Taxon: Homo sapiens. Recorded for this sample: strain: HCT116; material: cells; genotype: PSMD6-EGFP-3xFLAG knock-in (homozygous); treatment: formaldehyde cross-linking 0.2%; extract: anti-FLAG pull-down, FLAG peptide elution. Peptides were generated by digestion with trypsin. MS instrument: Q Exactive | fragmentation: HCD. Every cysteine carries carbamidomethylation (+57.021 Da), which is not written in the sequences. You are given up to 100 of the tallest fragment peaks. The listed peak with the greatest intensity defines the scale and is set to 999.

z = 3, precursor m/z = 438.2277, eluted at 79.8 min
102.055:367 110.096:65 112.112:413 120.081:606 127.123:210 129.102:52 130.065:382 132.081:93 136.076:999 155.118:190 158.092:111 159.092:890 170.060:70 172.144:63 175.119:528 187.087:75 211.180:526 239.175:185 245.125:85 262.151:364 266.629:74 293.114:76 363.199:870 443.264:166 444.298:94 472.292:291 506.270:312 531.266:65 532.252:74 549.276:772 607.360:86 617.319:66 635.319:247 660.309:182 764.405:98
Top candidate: (+26)-KLGFYEWTSR
How sure: 90%
Error: +0.1 ppm
Backbone bonds with an ion: 6 of 9
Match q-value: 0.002
Observed mass: 1311.661 Da
Interpreted peaks:
102.055 immonium E
120.081 immonium F
127.123 a1
136.076 immonium Y
155.118 b1
158.092 y1-NH3
159.092 immonium W
175.119 y1
245.125 y2-NH3
262.151 y2
266.629 y4-NH3++
293.114 int YE
363.199 y3
444.298 a4
472.292 b4
531.266 y4-H2O
532.252 y4-NH3
549.276 y4
660.309 y5-H2O
764.405 b6